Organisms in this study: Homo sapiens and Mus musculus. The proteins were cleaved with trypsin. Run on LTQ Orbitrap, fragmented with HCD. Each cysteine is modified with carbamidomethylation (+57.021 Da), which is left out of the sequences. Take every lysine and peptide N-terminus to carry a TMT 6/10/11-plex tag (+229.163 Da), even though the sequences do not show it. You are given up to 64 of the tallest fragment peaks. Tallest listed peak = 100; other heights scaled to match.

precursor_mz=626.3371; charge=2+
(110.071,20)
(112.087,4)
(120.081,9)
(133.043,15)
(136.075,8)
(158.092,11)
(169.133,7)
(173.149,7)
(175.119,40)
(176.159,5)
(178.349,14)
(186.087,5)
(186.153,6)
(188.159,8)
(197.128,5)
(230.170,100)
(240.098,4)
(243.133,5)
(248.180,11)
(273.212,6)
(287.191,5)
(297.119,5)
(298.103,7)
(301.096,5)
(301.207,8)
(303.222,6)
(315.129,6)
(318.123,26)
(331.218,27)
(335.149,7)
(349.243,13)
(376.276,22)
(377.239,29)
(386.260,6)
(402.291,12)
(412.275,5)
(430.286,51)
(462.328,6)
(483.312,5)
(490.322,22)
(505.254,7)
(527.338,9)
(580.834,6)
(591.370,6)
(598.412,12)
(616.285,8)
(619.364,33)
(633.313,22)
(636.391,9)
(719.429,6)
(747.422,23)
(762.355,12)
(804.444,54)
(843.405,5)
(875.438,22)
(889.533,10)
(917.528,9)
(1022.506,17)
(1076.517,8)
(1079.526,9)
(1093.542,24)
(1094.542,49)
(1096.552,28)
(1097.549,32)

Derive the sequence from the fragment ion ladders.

Precursor at m/z 626.3371 and 2+, hence neutral mass 1250.660 Da.

y ladder from the C-terminus, baseline water + proton = 19.018:
y1 175.119: +156.101 = R
y2 335.149: +160.030 = C(+57.02)
y4 505.254: +170.105 = perhaps A + V, or G + L/I (order unknown)
y5 633.313: +128.059 = Q
y6 762.355: +129.042 = E
y7 875.438: +113.083 = L/I
Remaining mass between the last y ion and MH+: 376.23 = F with the terminal +229.16

b ladder, starting at 1.007 for a proton, read from the N-terminus:
b1 377.239: +376.232 = F with the terminal +229.16
b2 490.322: +113.083 = L/I
b3 619.364: +129.042 = E
b4 747.422: +128.058 = Q
b5 804.444: +57.022 = G
b6 917.528: +113.084 = L/I
Last b -> MH+ - H2O (whole peptide): 316.13 = perhaps C(+57.02) + R (order unknown)

For the matched peptide, FLEQGICR, the calculated mass is 1250.664 Da. These steps cannot tell L from I.

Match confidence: confident
Explained peaks:
y1	175.119
y2	335.149
y4	505.254
y5	633.313
y6	762.355
y7	875.438
b1	377.239
b2	490.322
b3	619.364
b4	747.422
b5	804.444
b6	917.528
y1-NH3	158.092
y2-NH3	318.123
y5-NH3	616.285
a1	349.243
a2	462.328
a3	591.370
a4	719.429
a6	889.533
int. EQG-H2O	297.119
int. EQG	315.129
immonium R-NH3	112.087
immonium F	120.081
immonium C(cam)	133.043
tag ion	230.170